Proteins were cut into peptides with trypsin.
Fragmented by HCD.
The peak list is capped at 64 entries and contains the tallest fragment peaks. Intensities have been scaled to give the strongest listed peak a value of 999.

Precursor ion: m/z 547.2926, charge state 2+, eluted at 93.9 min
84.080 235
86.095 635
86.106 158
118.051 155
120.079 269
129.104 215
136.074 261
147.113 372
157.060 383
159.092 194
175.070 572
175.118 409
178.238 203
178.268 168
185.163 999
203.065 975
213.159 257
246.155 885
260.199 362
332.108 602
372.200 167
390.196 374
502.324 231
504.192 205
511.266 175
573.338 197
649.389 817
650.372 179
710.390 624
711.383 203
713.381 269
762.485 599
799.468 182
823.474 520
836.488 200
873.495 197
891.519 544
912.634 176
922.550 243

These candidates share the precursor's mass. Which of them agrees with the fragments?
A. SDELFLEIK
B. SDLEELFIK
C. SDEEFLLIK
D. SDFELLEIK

Choice A (SDELFLEIK).

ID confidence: secure, 99%
Ions assigned: y1 at 147.113, y2 at 260.199, y4 at 502.324, y5 at 649.389, y6 at 762.485, y7 at 891.519, b2 at 203.065, b3 at 332.108, y1-H2O at 129.104, y7-H2O at 873.495, a2 at 175.070, immonium K-NH3 at 84.080, immonium L/I at 86.095, immonium F at 120.079